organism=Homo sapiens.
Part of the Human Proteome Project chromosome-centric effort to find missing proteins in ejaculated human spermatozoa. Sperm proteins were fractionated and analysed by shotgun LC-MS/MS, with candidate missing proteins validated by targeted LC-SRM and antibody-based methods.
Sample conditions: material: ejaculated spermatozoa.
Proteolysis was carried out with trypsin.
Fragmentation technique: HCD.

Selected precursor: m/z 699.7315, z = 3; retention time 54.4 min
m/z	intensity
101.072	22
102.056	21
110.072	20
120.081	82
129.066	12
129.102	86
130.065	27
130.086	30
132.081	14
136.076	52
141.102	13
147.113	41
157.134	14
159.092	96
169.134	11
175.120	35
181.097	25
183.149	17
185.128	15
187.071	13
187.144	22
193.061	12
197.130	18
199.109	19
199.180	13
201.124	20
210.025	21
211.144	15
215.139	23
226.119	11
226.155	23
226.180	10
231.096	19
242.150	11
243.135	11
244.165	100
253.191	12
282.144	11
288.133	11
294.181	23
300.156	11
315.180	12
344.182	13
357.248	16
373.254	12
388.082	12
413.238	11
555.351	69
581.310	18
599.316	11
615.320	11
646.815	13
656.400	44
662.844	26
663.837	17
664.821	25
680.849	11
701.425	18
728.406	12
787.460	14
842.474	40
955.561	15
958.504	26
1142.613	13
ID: WKATQITELALWTPTLPK (0.99)
Modified residues: none | Molecular formula: C100H157N23O26 | Mass error: +2.7 ppm | Matched intensity: 47% | Bond coverage: 11 of 17 | Protein: Radial spoke head 1 homolog (RSPH1, Q8WYR4) | Location: 209-226 | Protein's organism: Homo sapiens
Assigned peaks: 244.165 y(2) | 159.092 Imm-W | 129.102 y(1)-H2O | 555.351 y(5) | 656.400 y(6) | 147.113 y(1) | 842.474 y(7) | 130.086 y(1)-NH3 | 958.504 b(8) | 226.155 y(2)-H2O | 101.072 Imm-Q | 102.056 Imm-E | 357.248 y(3) | 955.561 y(8) | 1142.613 b(10) | 344.182 int. ITE | 728.406 b(6) | 315.180 b(2) | 615.320 b(5) | 300.156 int. TPT | 282.144 int. TPT-H2O | 413.238 int. TPTL